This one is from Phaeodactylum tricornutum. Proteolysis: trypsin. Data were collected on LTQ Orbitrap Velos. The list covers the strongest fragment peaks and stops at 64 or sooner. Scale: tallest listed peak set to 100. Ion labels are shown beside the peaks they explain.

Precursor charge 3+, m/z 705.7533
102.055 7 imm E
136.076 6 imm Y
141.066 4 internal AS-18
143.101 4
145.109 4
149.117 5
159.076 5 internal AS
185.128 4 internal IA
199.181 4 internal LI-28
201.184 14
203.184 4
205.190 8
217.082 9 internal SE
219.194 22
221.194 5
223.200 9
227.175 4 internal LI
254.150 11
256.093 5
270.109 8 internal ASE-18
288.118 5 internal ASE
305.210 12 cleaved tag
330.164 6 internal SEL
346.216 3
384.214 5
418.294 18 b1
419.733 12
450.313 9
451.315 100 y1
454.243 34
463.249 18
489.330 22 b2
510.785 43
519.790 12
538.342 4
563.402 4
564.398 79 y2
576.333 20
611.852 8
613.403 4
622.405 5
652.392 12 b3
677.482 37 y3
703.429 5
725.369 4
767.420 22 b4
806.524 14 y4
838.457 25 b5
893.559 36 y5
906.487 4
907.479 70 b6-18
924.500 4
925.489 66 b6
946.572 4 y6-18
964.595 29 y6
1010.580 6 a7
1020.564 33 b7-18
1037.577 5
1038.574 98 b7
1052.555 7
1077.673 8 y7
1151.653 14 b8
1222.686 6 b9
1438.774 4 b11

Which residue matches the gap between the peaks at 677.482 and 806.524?
The two peaks differ by 129.042; this matches glutamate (E), residue mass 129.043.

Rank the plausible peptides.
[iTRAQ8plex]-LAYDASLIASELLK[iTRAQ8plex]
Estimated confidence: 0.99